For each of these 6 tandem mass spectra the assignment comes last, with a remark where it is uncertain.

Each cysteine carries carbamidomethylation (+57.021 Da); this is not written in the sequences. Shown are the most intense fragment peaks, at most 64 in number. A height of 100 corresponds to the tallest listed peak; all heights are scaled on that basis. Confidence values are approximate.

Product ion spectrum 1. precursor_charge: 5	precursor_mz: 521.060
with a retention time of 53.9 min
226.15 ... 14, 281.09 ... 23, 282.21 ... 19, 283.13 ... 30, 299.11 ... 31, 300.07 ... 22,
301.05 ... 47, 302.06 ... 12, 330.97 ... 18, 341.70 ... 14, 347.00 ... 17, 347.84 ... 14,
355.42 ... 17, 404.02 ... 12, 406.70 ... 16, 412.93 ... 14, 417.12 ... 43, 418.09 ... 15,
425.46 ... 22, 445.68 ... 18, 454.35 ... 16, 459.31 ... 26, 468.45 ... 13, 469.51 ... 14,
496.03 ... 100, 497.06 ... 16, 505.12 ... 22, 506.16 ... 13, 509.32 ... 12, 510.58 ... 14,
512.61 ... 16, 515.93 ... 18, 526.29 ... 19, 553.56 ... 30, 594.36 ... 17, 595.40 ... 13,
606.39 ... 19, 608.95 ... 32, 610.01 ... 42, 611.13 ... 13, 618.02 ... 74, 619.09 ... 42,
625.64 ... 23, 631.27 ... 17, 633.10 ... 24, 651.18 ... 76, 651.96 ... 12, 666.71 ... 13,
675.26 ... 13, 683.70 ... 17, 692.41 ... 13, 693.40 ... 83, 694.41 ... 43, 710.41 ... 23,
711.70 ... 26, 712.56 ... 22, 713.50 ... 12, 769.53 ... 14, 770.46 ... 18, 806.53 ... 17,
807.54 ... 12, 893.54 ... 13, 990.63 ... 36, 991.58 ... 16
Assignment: QKPQEVPQENGMEDPSISFSKPK via the M+1 peak
Certainty: probable
PTMs: none
Calculated mass: 2599.2588 Da
Fragment assignments: 226.15 (y2-H2O) | 459.31 (y4) | 468.45 (b8 2+) | 496.03 (y9 2+) | 553.56 (y10 2+) | 606.39 (y5) | 618.02 (y11 2+) | 683.70 (y12 2+ or b12 2+) | 692.41 (b6-H2O) | 693.40 (y6) | 694.41 (y6 isotope) | 710.41 (b6) | 806.53 (y7) | 893.54 (y8) | 990.63 (y9) | 991.58 (y9 isotope)

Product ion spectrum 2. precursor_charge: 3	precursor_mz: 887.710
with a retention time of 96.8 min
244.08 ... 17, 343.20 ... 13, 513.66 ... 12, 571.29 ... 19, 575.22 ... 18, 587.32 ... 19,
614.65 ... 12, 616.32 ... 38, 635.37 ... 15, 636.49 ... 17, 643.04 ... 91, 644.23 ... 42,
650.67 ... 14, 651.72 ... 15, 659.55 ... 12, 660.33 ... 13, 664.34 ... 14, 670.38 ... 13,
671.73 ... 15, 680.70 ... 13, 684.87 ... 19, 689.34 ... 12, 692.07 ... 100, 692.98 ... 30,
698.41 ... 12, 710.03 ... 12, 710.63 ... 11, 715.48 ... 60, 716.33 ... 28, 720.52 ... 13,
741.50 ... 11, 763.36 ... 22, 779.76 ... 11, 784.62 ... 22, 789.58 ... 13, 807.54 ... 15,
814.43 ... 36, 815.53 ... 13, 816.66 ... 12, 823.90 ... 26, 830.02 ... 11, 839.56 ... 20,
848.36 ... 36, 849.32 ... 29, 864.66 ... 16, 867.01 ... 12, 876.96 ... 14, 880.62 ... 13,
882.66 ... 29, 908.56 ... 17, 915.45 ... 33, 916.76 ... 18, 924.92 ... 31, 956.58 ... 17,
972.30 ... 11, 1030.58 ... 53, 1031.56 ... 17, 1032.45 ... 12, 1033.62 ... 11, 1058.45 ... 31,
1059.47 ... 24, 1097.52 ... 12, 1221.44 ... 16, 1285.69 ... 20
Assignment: EN[+0.9840]GASESGDPLDEDDVDTVVDEQPK
Certainty: favoured
Fragment assignments: 244.08 (y2) | 571.29 (b6-H2O) | 587.32 (b12 2+) | 616.32 (y5) | 643.04 (b13-H2O 2+) | 651.72 (b13 2+) | 715.48 (y6) | 716.33 (y6 isotope) | 807.54 (b16-H2O 2+) | 814.43 (y7) | 815.53 (y7 isotope) | 848.36 (b9) | 915.45 (y8) | 1030.58 (y9) | 1031.56 (y9 isotope) | 1058.45 (b11) | 1059.47 (b11 isotope)

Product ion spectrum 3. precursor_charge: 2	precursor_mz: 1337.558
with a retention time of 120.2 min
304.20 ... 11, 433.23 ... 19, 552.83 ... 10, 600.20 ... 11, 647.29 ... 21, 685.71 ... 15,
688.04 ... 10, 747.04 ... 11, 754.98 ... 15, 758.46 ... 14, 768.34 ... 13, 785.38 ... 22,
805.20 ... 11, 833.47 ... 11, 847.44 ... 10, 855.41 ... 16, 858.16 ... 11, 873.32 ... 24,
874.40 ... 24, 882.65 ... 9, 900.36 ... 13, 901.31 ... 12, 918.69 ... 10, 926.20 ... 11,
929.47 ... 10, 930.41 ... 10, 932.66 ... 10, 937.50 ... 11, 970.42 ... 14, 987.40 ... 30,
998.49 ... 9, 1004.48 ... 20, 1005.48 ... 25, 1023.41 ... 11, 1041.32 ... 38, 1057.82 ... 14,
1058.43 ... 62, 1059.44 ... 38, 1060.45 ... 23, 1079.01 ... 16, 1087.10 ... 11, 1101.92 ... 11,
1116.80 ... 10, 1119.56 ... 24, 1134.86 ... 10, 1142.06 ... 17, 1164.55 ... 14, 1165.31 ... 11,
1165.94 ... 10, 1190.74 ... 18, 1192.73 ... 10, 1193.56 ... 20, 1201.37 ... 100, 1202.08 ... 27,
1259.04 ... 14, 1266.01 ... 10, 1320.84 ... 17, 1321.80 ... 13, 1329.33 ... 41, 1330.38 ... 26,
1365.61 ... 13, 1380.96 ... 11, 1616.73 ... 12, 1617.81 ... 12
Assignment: SADPNSDWNAPAEEWGNWVDEER
Certainty: probable
PTMs: none
Calculated mass: 2673.1004 Da
Fragment assignments: 304.20 (y2) | 433.23 (y3) | 647.29 (y5) | 833.47 (y6) | 855.41 (b8-H2O) | 873.32 (b8) | 929.47 (y7-H2O) | 930.41 (y7-NH3) | 970.42 (b9-NH3) | 987.40 (b9) | 1004.48 (y8) | 1041.32 (b10-NH3) | 1058.43 (b10) | 1059.44 (b10 isotope) | 1201.37 (y20 2+) | 1616.73 (y13) | 1617.81 (y13 isotope)

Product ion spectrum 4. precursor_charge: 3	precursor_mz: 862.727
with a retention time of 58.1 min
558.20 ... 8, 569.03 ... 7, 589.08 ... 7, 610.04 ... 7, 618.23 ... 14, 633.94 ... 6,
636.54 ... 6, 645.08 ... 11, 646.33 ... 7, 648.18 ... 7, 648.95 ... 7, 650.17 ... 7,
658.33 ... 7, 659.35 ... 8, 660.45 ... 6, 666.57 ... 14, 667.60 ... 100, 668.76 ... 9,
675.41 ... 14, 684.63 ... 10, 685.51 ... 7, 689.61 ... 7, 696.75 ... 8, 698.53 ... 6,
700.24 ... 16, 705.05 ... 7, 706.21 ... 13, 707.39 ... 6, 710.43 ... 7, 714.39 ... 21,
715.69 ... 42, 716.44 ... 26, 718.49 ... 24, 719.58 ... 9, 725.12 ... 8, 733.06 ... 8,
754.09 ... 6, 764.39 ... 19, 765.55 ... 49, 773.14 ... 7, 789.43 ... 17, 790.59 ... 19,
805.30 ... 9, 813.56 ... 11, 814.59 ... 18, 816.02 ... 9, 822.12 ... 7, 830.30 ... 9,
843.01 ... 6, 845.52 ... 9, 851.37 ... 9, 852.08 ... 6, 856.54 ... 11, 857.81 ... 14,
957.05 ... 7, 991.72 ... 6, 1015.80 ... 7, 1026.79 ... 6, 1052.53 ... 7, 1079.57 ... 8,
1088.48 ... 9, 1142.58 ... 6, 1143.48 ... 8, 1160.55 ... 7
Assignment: NEGQLN[+0.9840]GETNTPIEGNQAGDAAASAR
Certainty: outside chance
Other contenders: NEGQLNGETN[+0.9840]TPIEGNQAGDAAASAR, outside chance
Fragment assignments, assuming the first: 714.39 (b7 or y15 2+) | 718.49 (y8) | 719.58 (y8 isotope) | 789.43 (y9) | 822.12 (y17 2+) | 1079.57 (y22 2+) | 1088.48 (y12)

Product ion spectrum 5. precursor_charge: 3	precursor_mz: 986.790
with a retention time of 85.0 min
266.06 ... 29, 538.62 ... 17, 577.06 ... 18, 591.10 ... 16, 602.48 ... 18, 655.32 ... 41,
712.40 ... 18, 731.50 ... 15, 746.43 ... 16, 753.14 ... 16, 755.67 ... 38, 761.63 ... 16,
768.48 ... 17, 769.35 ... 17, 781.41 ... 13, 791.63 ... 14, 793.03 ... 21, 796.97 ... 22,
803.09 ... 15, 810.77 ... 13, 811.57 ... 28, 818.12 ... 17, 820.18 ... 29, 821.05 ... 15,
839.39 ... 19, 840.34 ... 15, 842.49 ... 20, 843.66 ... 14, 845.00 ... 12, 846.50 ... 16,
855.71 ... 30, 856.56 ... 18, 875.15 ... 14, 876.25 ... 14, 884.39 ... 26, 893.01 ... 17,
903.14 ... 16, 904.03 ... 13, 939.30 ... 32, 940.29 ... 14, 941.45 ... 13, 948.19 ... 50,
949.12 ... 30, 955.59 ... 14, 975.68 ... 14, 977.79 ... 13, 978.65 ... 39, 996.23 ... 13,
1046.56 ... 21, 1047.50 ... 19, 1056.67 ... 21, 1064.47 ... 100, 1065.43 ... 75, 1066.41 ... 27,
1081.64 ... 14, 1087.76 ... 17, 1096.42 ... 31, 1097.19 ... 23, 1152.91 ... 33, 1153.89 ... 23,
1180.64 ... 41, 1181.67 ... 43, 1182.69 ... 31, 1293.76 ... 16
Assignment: VMSNLVEHNGVLESEAGQPQALGSSGTCS
Certainty: probable
PTMs: only the fixed ones
Calculated mass: 2957.3495 Da
Fragment assignments: 266.06 (y2) | 591.10 (b11 2+) | 655.32 (y7) | 746.43 (b14-H2O 2+) | 755.67 (b14 2+) | 768.48 (y8) | 820.18 (b15 2+) | 839.39 (y9) | 846.50 (b16-H2O 2+) | 855.71 (b16 2+) | 875.15 (b17-H2O 2+) | 884.39 (b17 2+) | 948.19 (b18 2+) | 1046.56 (y11-H2O) | 1064.47 (y11) | 1065.43 (y11 isotope) | 1081.64 (b10) | 1096.42 (b21 2+) | 1152.91 (b22 2+) | 1180.64 (b11) | 1293.76 (b12)

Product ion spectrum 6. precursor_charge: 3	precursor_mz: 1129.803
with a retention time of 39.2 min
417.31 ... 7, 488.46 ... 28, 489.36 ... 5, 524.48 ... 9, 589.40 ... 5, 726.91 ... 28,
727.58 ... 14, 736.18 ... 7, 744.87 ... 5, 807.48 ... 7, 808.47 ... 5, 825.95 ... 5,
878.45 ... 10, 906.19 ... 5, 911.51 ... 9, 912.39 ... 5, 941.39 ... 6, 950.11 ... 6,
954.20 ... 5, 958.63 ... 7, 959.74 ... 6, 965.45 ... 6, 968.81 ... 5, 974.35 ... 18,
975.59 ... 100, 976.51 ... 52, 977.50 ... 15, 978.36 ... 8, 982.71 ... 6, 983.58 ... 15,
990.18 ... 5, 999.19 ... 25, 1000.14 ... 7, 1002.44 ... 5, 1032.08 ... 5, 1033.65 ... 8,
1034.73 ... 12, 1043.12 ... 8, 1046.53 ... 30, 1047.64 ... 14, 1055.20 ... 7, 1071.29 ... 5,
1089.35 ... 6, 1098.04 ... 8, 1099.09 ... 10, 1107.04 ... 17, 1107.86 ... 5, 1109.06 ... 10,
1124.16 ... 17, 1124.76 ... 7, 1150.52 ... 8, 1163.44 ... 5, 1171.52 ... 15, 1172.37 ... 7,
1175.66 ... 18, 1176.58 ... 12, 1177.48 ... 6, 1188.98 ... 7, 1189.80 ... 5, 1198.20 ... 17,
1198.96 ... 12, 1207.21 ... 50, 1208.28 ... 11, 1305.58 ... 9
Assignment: AEKPMDNSESSEESSDSADSEEAPAAM[+15.9949]TAAQAK
Certainty: secure
PTMs: oxidation on M27
Calculated mass: 3386.3886 Da
Fragment assignments: 417.31 (y4) | 488.46 (y5 or y10 2+) | 589.40 (y6) | 807.48 (y8) | 878.45 (y9) | 941.39 (b18 2+) | 958.63 (y10-NH3) | 959.74 (y10-NH3 isotope) | 975.59 (y10) | 976.51 (y10 isotope) | 999.19 (b19 2+) | 1002.44 (b9) | 1046.53 (y11) | 1047.64 (y11 isotope) | 1124.16 (prec-H2O 3+) | 1171.52 (b22 2+) | 1175.66 (y12) | 1198.20 (b23-H2O 2+) | 1207.21 (b23 2+) | 1305.58 (b12)

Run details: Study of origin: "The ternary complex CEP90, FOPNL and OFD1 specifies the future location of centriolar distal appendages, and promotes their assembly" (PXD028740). The sample is from Homo sapiens. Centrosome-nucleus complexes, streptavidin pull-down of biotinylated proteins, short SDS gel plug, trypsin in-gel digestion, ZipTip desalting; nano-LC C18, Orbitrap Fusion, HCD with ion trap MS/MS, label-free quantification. Recorded for this sample: strain: HEK293 Flp-In T-REx; material: centrosome-nucleus complexes; extract: streptavidin pull-down (BioID). Peptides were produced with trypsin as the protease. Setup: Orbitrap Fusion, CID. Expect fragment mass errors of up to 0.5 m/z.